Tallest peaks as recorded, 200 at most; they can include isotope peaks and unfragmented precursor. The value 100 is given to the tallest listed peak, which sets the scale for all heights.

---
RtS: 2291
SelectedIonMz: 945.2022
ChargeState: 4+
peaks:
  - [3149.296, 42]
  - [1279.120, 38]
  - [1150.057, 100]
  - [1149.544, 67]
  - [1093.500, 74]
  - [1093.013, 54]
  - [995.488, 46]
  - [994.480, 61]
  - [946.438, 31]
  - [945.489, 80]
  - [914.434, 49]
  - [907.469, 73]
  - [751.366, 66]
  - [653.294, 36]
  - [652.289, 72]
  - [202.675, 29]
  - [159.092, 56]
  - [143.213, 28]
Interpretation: EFTQIYPKPGWVEHDPMEIWATQSGVVSEAM[Oxidation]AK [60%]
Labelled peaks:
652.289: y6+
751.366: y7+
907.469: y9+
994.480: y10+
914.434: b15++
1093.013: b18++
1149.544: b19++
1093.500: y20-NH3++
159.092: W immonium
653.294: y6+ iso1
995.488: y10+ iso1

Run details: Sample species: Eubacterium maltosivorans. Cell pellets were sonicated, reduced (DTT), denatured (urea), alkylated (acrylamide), cleaned up by PAC on speedbeads, trypsin-digested overnight; peptides analysed by nanoLC-MS/MS on an Orbitrap Exploris 480. Sample details: material: cells; medium: basal medium with 2.5 g/L peptone and 2.5 g/L yeast extract; time: late exponential phase. Digestion of the proteins employed trypsin. Mass spectrometer: Orbitrap Exploris 480. Fragmentation method: HCD.